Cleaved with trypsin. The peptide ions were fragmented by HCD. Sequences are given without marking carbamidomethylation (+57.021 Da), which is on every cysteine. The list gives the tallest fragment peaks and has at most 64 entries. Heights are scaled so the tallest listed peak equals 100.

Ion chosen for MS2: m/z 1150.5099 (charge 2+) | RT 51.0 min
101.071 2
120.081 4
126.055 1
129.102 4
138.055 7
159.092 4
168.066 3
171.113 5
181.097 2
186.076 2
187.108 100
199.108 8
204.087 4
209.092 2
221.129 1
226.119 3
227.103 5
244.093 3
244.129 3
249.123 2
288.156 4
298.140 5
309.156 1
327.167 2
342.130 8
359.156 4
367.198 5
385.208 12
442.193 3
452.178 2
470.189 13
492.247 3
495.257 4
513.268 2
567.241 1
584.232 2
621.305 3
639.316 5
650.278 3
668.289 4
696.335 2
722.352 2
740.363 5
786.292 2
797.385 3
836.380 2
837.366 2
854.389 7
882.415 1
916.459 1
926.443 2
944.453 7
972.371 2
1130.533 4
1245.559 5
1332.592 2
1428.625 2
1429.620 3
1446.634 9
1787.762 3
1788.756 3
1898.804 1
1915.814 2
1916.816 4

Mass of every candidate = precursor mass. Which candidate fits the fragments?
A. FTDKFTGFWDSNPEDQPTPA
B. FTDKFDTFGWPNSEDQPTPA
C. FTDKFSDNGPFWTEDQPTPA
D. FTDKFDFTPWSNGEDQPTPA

Option A, FTDKFTGFWDSNPEDQPTPA.

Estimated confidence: confident
Fragment annotation: y2 = 187.108, y3 = 288.156, y4 = 385.208, y5 = 513.268, y8 = 854.389, b2 = 249.123, b4 = 492.247, b5 = 639.316, b6 = 740.363, b7 = 797.385, b8 = 944.453, b9 = 1130.533, b10 = 1245.559, b11 = 1332.592, b12 = 1446.634, b15 = 1787.762, b16 = 1915.814, y4-H2O = 367.198, y5-H2O = 495.257, y8-H2O = 836.380, y8-NH3 = 837.366, b5-H2O = 621.305, b6-H2O = 722.352, b8-H2O = 926.443, b12-H2O = 1428.625, b12-NH3 = 1429.620, b16-NH3 = 1898.804, a2 = 221.129, a8 = 916.459, int. PT-CO = 171.113, int. PT-H2O = 181.097, int. PT = 199.108, int. PE-H2O = 209.092, int. QP = 226.119, int. PE = 227.103, int. DQ = 244.093, int. DK = 244.129, int. QPT-H2O = 309.156, int. QPT = 327.167, int. PED = 342.130, int. DQPT = 442.193, int. PEDQ = 470.189, int. PEDQP = 567.241, int. PEDQPT = 668.289, Q immonium = 101.071, F immonium = 120.081, W immonium = 159.092, b15 13C = 1788.756, b16 13C = 1916.816